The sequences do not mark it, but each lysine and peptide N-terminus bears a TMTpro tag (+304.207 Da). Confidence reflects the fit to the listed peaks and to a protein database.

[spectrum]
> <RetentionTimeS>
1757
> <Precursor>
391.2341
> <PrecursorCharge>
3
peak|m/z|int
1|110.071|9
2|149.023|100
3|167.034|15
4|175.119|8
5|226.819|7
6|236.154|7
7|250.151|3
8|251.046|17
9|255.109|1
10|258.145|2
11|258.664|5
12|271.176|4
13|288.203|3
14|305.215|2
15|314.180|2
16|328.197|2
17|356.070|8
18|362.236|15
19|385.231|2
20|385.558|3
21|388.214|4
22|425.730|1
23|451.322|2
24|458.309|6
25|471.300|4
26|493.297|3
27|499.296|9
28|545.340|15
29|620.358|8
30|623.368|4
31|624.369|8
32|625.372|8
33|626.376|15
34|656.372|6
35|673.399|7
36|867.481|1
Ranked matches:
1. GHQSGIIR (99%)
Modified residues: only the fixed ones
Formula: C44[13C]7H87N15[15N]2O14
Share of listed intensity explained: 32%
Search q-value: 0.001
Residues whose order the peaks leave open: G5-I6
Peak labels: 175.119 = y1 +R, 288.203 = y2 +I, 458.309 = y4 +GI, 545.340 = y5 +S, 673.399 = y6 +Q, 362.236 = b1 +G, 499.296 = b2 +H, 250.151 = b2++, 314.180 = b3++ +Q, 271.176 = y2-NH3, 656.372 = y6-NH3, 328.197 = y6-H2O++, 471.300 = a2, 385.231 = prec-H2O+++, 385.558 = prec-NH3+++, 258.145 = SGI internal, 110.071 = imm H, 305.215 = cleaved tag

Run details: The protein sample was treated with trypsin for digestion. Instrument | Orbitrap Fusion Lumos.